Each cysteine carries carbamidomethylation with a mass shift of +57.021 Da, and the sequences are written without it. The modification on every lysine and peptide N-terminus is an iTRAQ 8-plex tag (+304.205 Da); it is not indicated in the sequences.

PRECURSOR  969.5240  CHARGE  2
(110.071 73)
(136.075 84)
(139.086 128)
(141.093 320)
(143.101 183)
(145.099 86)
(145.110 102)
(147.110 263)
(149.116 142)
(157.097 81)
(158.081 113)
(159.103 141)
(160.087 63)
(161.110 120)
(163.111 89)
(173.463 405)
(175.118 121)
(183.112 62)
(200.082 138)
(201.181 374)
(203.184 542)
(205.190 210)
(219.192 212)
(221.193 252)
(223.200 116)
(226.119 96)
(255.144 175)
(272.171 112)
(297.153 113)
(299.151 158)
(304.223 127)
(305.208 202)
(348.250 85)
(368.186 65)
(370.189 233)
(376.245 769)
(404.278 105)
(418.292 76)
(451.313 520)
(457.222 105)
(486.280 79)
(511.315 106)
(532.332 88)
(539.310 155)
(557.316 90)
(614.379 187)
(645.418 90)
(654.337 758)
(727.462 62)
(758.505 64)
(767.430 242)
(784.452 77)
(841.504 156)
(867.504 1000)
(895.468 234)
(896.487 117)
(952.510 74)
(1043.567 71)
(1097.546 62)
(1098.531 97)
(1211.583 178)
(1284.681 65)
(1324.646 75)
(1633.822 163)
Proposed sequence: AYDLQSDNLYK
Conf.: low
Lower-ranked matches: AYDLQSDNIYK (low)
Precursor neutral mass: 1937.033 Da
Labelled peaks for the first candidate:
376.25: b(1)
654.34: b(3)
451.31: y(1)
767.43: b(4)
895.47: b(5)
614.38: y(2)
1211.58: b(8)
841.50: y(4)
539.31: b(2)
511.32: a(2)
348.25: a(1)
136.08: Y immonium
1324.65: b(9)
1043.57: y(6)
727.46: y(3)
1097.55: b(7)

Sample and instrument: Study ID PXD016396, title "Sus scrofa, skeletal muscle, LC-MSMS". Sample: Sus scrofa domesticus. Recorded for this sample: run type: fraction series; strain: Duroc x Landrace x Large White crossbred; material: longissimus dorsi skeletal muscle; multiplexed diets: control (1.31% lysine), lysine deficiency (0.83% lysine), lysine rescue, pooled reference; fraction: 10. The peptides come from proteins digested with trypsin. The instrument was Orbitrap Fusion, and the fragmentation method was HCD.